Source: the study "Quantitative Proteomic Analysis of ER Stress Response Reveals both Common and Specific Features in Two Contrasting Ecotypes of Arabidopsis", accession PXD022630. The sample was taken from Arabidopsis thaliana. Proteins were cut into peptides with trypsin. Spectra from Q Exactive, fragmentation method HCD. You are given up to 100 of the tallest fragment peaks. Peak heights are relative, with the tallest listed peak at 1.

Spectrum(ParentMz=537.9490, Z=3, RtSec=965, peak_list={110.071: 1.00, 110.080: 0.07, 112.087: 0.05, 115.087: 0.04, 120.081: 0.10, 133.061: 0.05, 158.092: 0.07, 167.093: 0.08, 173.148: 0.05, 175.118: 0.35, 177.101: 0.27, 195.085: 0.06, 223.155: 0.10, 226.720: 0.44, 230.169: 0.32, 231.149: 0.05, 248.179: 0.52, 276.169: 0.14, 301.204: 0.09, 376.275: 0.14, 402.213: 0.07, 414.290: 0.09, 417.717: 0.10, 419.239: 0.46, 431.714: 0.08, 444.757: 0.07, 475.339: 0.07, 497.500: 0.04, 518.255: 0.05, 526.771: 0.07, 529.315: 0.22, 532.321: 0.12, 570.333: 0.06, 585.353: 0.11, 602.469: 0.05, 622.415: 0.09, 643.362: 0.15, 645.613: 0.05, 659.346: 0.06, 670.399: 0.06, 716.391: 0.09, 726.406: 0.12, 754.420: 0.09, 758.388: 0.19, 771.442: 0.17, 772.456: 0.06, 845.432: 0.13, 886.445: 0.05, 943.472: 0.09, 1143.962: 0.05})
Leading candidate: [TMT6plex]-ALDNDQGHIPFR (prob. 0.99)
Modified residues: a TMT 6/10/11-plex tag on the N-terminus; Molecular formula: C68[13C]4H111N20[15N]O21; Error: -7.2 ppm; Intensity explained: 52%; Backbone bonds with an ion: 10 of 11; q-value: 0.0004
Assigned peaks: 110.071 (immonium H) | 112.087 (immonium R-NH3) | 120.081 (immonium F) | 158.092 (y1-NH3) | 167.093 (internal-GH-CO) | 175.118 (y1) | 195.085 (internal-GH) | 230.169 (intact tag) | 301.204 (b1) | 402.213 (y3-NH3) | 414.290 (b2) | 419.239 (y3) | 529.315 (b3) | 532.321 (y4) | 643.362 (b4) | 726.406 (y6) | 758.388 (b5) | 886.445 (b6) | 943.472 (b7)